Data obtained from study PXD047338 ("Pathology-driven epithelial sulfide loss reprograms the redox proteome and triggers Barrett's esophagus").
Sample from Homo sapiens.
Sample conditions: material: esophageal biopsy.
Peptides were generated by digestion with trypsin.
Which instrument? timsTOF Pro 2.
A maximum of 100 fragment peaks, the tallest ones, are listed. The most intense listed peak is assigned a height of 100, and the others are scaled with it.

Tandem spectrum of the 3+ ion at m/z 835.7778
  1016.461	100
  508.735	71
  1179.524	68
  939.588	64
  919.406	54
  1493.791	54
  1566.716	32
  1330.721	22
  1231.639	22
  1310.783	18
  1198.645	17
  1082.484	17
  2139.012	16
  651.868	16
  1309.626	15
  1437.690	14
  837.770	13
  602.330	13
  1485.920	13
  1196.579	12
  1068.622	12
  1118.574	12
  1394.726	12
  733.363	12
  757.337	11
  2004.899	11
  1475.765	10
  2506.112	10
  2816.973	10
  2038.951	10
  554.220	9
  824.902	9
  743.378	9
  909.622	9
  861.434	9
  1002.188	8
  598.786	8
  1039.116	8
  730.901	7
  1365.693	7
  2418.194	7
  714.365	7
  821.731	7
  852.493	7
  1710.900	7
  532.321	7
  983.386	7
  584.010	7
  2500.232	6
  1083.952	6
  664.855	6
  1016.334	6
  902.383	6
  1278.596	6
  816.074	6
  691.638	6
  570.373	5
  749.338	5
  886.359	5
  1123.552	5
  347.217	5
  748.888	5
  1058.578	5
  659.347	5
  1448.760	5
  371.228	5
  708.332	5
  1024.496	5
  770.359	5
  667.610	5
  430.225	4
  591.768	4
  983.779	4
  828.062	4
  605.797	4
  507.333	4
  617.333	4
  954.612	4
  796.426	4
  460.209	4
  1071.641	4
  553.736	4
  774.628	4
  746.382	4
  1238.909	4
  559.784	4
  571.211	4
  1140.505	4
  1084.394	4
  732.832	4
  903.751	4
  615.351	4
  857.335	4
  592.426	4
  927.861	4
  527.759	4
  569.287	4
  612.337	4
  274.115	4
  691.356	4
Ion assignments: 939.588 = y9+; 1566.716 = b13+; 1082.484 = b9+; 1437.690 = b12+; 1068.622 = y10+; 757.337 = b6+; 886.359 = b7+; 430.225 = b3+; 274.115 = b2+
Peptide matches:
* AW[Oxidation]RDPDEPVLLEEPVVLALAEK [very low, 35%]
* something unlisted [medium, 65%]
Neutral mass: 2504.312 Da